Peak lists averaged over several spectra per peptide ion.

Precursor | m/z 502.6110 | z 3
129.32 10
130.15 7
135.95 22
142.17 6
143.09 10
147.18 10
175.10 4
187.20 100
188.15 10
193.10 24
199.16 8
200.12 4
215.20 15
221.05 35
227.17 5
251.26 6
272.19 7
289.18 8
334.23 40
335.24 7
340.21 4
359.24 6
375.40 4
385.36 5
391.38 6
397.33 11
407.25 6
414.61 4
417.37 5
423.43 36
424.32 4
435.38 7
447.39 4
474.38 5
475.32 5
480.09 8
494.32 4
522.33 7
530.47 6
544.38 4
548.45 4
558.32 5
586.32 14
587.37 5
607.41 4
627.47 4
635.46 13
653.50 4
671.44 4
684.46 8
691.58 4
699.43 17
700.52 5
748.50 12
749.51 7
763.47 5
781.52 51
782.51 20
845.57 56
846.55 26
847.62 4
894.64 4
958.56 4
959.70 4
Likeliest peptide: TLGYLLPGFM[+15.9949]HIK [99%]
Bonds covered: 9 of 12; Stretches of unproven order: T1-L2, G8-F9, H11-I12
Explained peaks: a2 = 187.20, y7 = 845.57, y7++ = 423.43, y7 isotope = 846.55, b2 = 215.20, y6 = 748.50, y3 = 397.33, y1 = 147.18, y3++ = 199.16, b3 = 272.19, b4 = 435.38, y6 isotope = 749.51, y8 = 958.56, y4 = 544.38, b5 = 548.45

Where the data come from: Source organism: Zea mays. Method used for fragmentation: HCD. Fragments were measured at unit resolution, so match them within 0.5 m/z.